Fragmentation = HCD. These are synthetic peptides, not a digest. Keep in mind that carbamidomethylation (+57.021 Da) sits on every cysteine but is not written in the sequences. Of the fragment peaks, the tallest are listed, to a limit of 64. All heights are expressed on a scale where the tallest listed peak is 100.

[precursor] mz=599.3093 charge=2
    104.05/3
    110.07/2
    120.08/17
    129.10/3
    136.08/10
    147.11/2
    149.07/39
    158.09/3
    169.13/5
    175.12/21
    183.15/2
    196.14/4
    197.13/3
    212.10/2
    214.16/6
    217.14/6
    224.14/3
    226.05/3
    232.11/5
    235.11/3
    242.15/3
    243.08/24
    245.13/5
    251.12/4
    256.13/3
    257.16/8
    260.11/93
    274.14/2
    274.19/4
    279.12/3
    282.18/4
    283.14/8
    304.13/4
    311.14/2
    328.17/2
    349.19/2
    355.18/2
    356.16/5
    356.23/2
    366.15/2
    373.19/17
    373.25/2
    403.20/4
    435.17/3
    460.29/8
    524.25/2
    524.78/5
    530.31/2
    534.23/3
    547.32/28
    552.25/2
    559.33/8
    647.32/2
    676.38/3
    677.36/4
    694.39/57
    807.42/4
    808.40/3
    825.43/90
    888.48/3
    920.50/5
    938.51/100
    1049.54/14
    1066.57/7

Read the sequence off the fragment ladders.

Neutral precursor mass: 1196.604 Da, from m/z 599.3093 at charge 2+.

y series, reading in from the C-terminus, initial value water plus a proton (19.018):
y1 175.12: +156.10 = R
y2 274.19: +99.07 = V
y3 373.25: +99.06 = V
y4 460.29: +87.04 = S
y5 547.32: +87.03 = S
y6 694.39: +147.07 = F
y7 825.43: +131.04 = M
y8 938.51: +113.08 = L/I
y9 1066.57: +128.06 = Q
Intact peptide (MH+) less the final y ion: 131.04 = M

b series, reading in from the N-terminus, initial value a proton (1.007):
b2 260.11: +259.10 = a gap that may be C(+57.02) + V, or M + Q (this step gives no order)
b3 373.19: +113.08 = L/I

Record: peptide MQIMFSSVVR, matched; mass 1196.605 Da, calculated. These steps cannot tell L from I.

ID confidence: 99%
Ion assignments: [(938.51, "y8"), (260.11, "b2"), (825.43, "y7"), (694.39, "y6"), (547.32, "y5"), (243.08, "b2-NH3"), (175.12, "y1"), (120.08, "F immonium"), (373.19, "b3"), (1049.54, "y9-NH3"), (257.16, "y2-NH3"), (460.29, "y4"), (1066.57, "y9"), (214.16, "internal QI-CO"), (217.14, "internal IM-CO"), (356.16, "b3-NH3"), (245.13, "internal IM"), (232.11, "a2"), (920.50, "y8-H2O"), (524.78, "y9-H2O 2+"), (251.12, "internal MF-CO"), (274.19, "y2"), (677.36, "y6-NH3"), (807.42, "y7-H2O"), (279.12, "internal MF"), (256.13, "internal SSV-H2O"), (104.05, "M immonium"), (242.15, "internal QI"), (676.38, "y6-H2O"), (808.40, "y7-NH3"), (158.09, "y1-NH3"), (235.11, "internal FS"), (274.14, "internal SSV"), (373.25, "y3"), (356.23, "y3-NH3"), (366.15, "internal MFS"), (355.18, "b3-H2O")]